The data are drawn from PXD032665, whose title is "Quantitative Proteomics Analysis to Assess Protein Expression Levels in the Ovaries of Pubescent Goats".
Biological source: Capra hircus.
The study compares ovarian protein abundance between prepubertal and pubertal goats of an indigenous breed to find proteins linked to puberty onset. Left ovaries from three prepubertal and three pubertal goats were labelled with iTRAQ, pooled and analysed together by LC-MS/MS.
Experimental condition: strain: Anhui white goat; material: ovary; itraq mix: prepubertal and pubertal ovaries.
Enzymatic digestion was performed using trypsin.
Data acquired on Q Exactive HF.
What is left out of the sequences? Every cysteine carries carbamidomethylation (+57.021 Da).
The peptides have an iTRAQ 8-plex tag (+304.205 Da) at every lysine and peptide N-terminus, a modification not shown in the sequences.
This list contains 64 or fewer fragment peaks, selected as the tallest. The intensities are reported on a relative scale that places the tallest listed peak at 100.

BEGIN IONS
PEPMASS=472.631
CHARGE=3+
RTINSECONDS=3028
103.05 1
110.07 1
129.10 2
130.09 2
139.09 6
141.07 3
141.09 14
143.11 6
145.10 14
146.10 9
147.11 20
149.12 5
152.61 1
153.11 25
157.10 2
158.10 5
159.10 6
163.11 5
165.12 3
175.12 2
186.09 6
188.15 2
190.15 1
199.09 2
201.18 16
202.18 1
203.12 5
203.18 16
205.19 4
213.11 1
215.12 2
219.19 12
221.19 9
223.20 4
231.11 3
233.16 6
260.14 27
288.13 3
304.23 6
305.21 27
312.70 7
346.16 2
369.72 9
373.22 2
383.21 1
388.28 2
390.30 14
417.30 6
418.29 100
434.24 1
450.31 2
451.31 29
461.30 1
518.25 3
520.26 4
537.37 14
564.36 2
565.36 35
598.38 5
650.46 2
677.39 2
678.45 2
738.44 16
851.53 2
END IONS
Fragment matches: y1 at 451.31; y2 at 598.38; y4 at 738.44; y4^2 at 369.72; y5 at 851.53; b1 at 418.29; b2 at 565.36; b3 at 678.45; a1 at 390.30; a2 at 537.37; a3 at 650.46; int GT(-18.01) at 141.07; int T(-18.01)F-CO at 203.12; int T(-18.01)F at 231.11; int GT(-18.01)F at 288.13; cleaved tag at 305.21
Top hit: IFIGT(-18.01)FK
Confidence: 85%
Molecular formula: C56[13C]14H110N14[15N]2O14
Explained intensity: 49%
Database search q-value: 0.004
Precursor neutral mass: 1414.871 Da
Order not fixed by the main ion series: G4-T5